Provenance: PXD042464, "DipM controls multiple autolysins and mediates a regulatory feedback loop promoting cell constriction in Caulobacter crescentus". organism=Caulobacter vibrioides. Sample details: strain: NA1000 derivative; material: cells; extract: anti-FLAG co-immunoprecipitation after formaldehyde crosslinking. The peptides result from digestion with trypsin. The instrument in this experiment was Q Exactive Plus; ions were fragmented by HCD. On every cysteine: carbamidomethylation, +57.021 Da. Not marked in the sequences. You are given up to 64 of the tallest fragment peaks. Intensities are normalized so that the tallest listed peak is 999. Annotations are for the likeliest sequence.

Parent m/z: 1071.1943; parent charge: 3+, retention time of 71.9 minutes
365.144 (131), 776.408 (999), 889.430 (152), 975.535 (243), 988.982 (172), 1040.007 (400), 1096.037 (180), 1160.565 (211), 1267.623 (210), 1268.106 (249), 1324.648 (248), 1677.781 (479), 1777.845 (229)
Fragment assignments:
776.408	y7
975.535	y9 +AK
1677.781	y15
988.982	y18^2 +SLV
1096.037	y20^2 +LT
1160.565	y21^2 +E
1267.623	y23^2 +DV
365.144	int SNY
Plausible peptides:
- SLSNYLDVELTSLVVDDEEDAKPTAGFQR: 90%
Monoisotopic mass: 3210.5568 Da
Intensity explained: 67%
Observed mass: 3210.561 Da
Order not fixed by the main ion series: S1-L6, D7-V8, L10-T11, S12-V14, V15-D20, A21-K22, P23-R29